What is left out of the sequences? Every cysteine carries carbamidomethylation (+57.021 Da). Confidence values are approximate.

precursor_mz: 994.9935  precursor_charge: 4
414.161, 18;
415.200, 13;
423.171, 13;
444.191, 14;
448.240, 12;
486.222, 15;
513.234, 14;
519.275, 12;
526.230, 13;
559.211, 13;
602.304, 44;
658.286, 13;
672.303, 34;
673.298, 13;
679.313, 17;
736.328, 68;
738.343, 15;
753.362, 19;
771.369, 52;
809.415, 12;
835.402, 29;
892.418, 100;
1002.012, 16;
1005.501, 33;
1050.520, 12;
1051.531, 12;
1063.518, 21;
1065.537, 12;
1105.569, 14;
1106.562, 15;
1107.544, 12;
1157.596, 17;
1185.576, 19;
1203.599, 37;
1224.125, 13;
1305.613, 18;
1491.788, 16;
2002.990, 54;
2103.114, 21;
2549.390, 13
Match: LDQEWVPNSDVCSLYLRPTLIGTDPTLGVGCATEAK via the M+1 peak, 70% or LDQEWVPN[Deamidated]SDVCSLYLRPTLIGTDPTLGVGCATEAK, 20%
Neutral mass: 3975.945 Da (M+1 peak)
Labelled peaks under the best match:
414.161 PNSD internal
415.200 EWV internal
444.191 QEW internal
448.240 y4
486.222 b4
513.234 PNSDV internal
519.275 y5
559.211 DQEW internal
602.304 y12(2+)
672.303 b5
679.313 y6
736.328 y7
753.362 b6-18
771.369 b6
835.402 y8
892.418 y9
1005.501 y10
1106.562 y11
1185.576 y12-18
1203.599 y12

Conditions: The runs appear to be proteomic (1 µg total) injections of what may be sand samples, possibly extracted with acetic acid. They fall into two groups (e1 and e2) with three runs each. The enzyme used for digestion was trypsin. Note that fragmentation was by HCD.